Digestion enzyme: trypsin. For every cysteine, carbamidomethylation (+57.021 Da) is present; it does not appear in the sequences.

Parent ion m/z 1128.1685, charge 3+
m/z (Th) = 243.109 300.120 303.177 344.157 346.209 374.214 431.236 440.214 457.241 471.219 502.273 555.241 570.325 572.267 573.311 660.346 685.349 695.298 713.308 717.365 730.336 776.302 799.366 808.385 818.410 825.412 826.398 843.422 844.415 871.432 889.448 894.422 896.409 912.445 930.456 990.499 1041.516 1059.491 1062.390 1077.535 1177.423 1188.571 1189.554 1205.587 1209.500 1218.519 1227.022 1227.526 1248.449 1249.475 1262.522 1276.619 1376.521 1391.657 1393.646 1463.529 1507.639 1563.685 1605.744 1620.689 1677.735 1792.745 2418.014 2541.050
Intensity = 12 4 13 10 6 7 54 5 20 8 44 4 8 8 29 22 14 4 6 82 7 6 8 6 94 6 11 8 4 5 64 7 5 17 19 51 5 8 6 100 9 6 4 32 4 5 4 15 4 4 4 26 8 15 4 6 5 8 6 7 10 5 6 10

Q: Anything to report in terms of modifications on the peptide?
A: No, there is none to report.

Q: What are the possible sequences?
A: ITNQLDSASPSDSSSTNGGGDDAQSTATGSAAGAQR (firm, 99%)

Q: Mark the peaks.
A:
m/z 303.177: y2
m/z 374.214: y3
m/z 431.236: y4
m/z 502.273: y5
m/z 573.311: y6
m/z 660.346: y7
m/z 717.365: y8
m/z 818.410: y9
m/z 889.448: y10
m/z 990.499: y11
m/z 1077.535: y12
m/z 1205.587: y13
m/z 1276.619: y14
m/z 1391.657: y15
m/z 1563.685: y17
m/z 1677.735: y19
m/z 1227.022: y27^2
m/z 457.241: b4
m/z 570.325: b5
m/z 685.349: b6
m/z 843.422: b8
m/z 930.456: b9
m/z 871.432: y10-H2O
m/z 1188.571: y13-NH3
m/z 1218.519: y27-NH3^2
m/z 440.214: b4-NH3
m/z 825.412: b8-H2O
m/z 826.398: b8-NH3
m/z 912.445: b9-H2O
m/z 243.109: internal-NQ
m/z 300.120: internal-PSD
m/z 344.157: internal-TNQ
m/z 471.219: internal-NQLD